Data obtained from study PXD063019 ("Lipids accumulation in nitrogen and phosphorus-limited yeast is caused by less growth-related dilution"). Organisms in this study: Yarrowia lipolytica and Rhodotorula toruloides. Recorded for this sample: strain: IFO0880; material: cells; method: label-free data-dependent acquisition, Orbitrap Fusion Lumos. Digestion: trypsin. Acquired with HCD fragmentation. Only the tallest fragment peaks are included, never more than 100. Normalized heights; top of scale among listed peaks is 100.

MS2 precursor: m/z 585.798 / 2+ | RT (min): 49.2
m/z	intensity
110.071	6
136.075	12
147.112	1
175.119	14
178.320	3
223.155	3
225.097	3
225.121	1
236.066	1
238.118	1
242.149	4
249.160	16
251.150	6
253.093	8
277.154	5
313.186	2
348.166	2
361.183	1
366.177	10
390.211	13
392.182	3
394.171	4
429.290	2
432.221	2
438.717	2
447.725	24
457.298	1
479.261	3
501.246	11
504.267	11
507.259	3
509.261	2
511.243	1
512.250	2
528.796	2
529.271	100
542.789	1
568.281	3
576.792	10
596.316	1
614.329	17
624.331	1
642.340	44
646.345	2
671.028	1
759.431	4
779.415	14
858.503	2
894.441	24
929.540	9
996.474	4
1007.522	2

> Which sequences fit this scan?
YLDHLPAADR - 99%

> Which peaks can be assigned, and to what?
175.119 (y_1), 361.183 (y_3), 432.221 (y_4), 529.271 (y_5), 779.415 (y_7), 390.211 (y_7++), 894.441 (y_8), 447.725 (y_8++), 1007.522 (y_9), 504.267 (y_9++), 277.154 (b_2), 392.182 (b_3), 996.474 (b_9), 512.250 (y_5-NH3), 438.717 (y_8-H2O++), 249.160 (a_2), 576.792 (precursor-H2O++), 223.155 (internal HL-CO), 225.097 (internal DH-CO), 251.150 (internal HL), 253.093 (internal DH), 366.177 (internal LDH), 479.261 (internal LDHL), 110.071 (imm(H)), 136.075 (imm(Y))

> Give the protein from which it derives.
peptidylprolyl isomerase (Rt10032_c13g5062, A0A511KMC5, Rhodotorula toruloides), residues 81 to 90 (shared; other genes: 3).

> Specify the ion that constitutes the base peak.
For m/z 529.271, the assignment is y_5: the last 5 residues (PAADR), charge 1+.